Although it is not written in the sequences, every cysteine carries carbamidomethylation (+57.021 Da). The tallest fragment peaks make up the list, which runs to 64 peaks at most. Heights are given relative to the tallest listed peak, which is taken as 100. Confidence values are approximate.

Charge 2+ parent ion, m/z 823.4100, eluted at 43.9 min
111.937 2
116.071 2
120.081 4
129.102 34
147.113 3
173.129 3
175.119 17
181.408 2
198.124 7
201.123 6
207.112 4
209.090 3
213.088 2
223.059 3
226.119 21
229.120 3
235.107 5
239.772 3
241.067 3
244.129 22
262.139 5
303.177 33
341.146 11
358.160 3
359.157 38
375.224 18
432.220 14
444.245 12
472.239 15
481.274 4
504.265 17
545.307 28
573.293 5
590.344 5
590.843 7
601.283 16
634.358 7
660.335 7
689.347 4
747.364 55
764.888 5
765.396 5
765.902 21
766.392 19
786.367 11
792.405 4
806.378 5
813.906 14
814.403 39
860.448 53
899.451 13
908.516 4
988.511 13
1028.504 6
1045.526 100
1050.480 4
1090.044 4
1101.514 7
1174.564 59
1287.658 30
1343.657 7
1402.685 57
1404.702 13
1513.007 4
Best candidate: N(+0.98)KDLEGQLSDLEQR [confident, 99%]
PTMs: deamidation on N1; Mass error: +6.0 ppm; Explained intensity: 76%; Backbone bonds with an ion: 13 of 13; Protein: Homer protein homolog 1 (HOMER1, Q86YM7); Residues: 298-311; Observed mass: 1644.805 Da
Interpreted peaks: 175.119 y1 +R, 303.177 y2 +Q, 432.220 y3 +E, 545.307 y4 +L, 660.335 y5 +D, 747.364 y6 +S, 860.448 y7 +L, 988.511 y8 +Q, 1045.526 y9 +G, 1174.564 y10 +E, 1287.658 y11 +L, 1402.685 y12 +D, 765.902 y13++ +K, 244.129 b2 +N(+0.98)K, 359.157 b3 +D, 472.239 b4 +L, 601.283 b5 +E, 786.367 b7 +GQ, 899.451 b8 +L, 1101.514 b10 +SD, 1343.657 b12 +LE, 1028.504 y9-NH3, 226.119 b2-H2O, 341.146 b3-H2O, 444.245 a4, 573.293 a5, 814.403 precursor-H2O++, 173.129 internal LS-CO, 201.123 internal LS, 229.120 internal DL, 358.160 internal DLE

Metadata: Sample organism: Homo sapiens. Enzyme: trypsin. How were the ions fragmented? By HCD.